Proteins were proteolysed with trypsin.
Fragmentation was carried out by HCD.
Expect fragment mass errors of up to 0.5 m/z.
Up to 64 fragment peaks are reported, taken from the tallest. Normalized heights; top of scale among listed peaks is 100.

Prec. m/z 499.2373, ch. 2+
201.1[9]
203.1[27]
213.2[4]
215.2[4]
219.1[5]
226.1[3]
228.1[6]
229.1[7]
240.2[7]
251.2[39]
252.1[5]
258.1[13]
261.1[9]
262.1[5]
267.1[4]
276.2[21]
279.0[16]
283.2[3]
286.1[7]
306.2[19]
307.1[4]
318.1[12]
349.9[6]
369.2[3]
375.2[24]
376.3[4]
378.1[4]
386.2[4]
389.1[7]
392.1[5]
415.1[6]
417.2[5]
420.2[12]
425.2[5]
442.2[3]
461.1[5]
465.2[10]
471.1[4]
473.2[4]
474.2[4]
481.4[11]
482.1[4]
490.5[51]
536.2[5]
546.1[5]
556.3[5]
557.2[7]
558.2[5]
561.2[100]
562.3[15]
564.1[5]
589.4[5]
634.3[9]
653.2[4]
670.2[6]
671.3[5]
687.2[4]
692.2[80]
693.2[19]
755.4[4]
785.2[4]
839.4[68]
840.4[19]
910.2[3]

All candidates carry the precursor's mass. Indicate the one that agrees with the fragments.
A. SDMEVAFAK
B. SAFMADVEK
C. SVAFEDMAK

B, namely SAFMADVEK.

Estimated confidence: confident, 99%
Fragment assignments: 561.2 [y5], 692.2 [y6], 839.4 [y7], 490.5 [precursor-H2O 2+], 375.2 [y3], 276.2 [y2], 693.2 [y6 isotope], 306.2 [b3], 840.4 [y7 isotope], 562.3 [y5 isotope], 258.1 [y2-H2O], 420.2 [y7 2+ or b4-NH3], 376.3 [y3 isotope], 473.2 [y4-NH3]